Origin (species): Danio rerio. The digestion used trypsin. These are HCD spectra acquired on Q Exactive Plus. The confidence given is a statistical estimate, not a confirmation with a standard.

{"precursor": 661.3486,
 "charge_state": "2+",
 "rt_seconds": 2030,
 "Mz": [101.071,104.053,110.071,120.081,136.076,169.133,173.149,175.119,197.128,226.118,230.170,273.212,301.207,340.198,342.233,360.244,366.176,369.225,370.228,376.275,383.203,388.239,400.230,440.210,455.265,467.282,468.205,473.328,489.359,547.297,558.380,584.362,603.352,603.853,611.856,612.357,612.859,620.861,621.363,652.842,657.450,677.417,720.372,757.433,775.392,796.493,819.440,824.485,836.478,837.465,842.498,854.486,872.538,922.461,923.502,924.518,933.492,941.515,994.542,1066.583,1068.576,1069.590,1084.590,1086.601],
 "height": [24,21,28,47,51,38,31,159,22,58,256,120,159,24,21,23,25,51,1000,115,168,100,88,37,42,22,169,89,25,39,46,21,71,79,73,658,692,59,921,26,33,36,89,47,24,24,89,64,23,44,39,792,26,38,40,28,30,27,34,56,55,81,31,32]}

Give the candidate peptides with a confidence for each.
{"[+229.1629]-AS[+79.9663]PPLFPQR": "very strong"}

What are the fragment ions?
- 101.071: imm Q
- 120.081: imm F
- 175.119: y_1
- 226.118: int PQ
- 230.170: whole tag
- 273.212: a_1
- 301.207: b_1
- 370.228: b_2-H3PO4
- 383.203: y_3-NH3
- 400.230: y_3
- 440.210: a_2
- 455.265: int PPLF
- 467.282: b_3-H3PO4
- 468.205: b_2
- 547.297: y_4
- 612.357: p-H3PO4++
- 612.859: p-H3PO4++ 13C
- 677.417: b_5-H3PO4
- 757.433: y_6
- 775.392: b_5
- 824.485: b_6-H3PO4
- 837.465: y_7-NH3
- 854.486: y_7
- 922.461: b_6
- 923.502: y_8-H3PO4

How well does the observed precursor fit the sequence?
The deviation from the calculated m/z of 661.3470 is +2.4 ppm.